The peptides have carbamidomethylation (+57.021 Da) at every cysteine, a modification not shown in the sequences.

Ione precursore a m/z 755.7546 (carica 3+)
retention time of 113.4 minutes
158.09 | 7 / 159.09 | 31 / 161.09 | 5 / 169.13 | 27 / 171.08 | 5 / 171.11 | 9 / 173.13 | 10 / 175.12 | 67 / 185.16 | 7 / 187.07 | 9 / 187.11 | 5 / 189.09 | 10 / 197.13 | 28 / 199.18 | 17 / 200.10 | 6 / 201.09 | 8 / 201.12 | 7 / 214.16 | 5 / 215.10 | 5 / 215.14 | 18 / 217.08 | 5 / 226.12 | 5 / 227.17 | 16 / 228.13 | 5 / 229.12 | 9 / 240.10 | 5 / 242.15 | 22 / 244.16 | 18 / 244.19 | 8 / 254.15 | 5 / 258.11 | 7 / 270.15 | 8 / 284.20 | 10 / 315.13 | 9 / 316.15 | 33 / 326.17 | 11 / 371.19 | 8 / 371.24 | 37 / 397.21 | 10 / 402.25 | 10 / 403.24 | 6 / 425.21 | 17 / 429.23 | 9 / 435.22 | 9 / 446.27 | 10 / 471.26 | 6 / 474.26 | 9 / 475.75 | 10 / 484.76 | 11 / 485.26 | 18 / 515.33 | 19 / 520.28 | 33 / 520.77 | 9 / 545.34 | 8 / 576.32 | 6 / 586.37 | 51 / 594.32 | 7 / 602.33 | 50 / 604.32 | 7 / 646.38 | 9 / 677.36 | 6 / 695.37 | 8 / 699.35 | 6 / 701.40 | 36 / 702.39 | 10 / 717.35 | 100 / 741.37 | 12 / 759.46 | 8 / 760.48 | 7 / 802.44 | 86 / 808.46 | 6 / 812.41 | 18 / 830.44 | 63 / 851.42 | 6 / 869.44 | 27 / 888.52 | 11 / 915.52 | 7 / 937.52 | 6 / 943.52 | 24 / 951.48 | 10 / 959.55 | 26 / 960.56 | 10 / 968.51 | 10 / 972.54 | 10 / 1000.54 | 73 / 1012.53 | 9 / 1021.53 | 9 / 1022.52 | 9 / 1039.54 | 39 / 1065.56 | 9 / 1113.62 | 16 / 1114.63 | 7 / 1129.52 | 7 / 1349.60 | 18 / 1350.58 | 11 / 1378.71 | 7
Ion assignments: 175.12 = y1 +R, 474.26 = y4 +ALD, 602.33 = y6 +GA, 717.35 = y7 +D, 830.44 = y8 +I, 943.52 = y9 +L, 1000.54 = y10 +G, 242.15 = b2 +QL, 371.19 = b3 +E, 869.44 = b8, 968.51 = b9 +V, 1039.54 = b10 +A, 158.09 = y1-NH3, 699.35 = y7-H2O, 425.21 = b4-NH3, 594.32 = b6-H2O, 851.42 = b8-H2O, 951.48 = b9-NH3, 1021.53 = b10-H2O, 1022.52 = b10-NH3, 214.16 = a2, 200.10 = internal GAA, 284.20 = internal VAL, 315.13 = internal GEQ
First choice: QLEALGEQVALLGLIDGAALDR 99%
Elemental formula: C99H169N27O33 | Theoretical neutral mass: 2264.2376 Da | Matched intensity: 38% | Backbone bonds with an ion: 12 of 21 | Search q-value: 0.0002 | Protein: Non-ribosomal peptide synthetase (MXAN_4296, Q1D4F2) | Position in protein: 1230-1251 | Organism: Myxococcus xanthus | Neutral mass: 2264.242 Da | Order not fixed by the main ion series: Q1-L2, A4-Q8, G17-A18, A19-D21
Another precursor seems to contribute: STWNFHLGGEYGITDALQVR/3 at m/z 755.38, with 189.09 = b2, 402.25 = y3, 515.33 = y4, 586.37 = y5, 701.40 = y6, 802.44 = y7, 915.52 = y8, 972.54 = y9, 1349.60 = b12

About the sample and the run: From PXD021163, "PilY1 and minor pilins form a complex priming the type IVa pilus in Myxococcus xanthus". Biological source: Myxococcus xanthus DK 1622. The proteins were cleaved with trypsin. Note that the instrument was Q Exactive.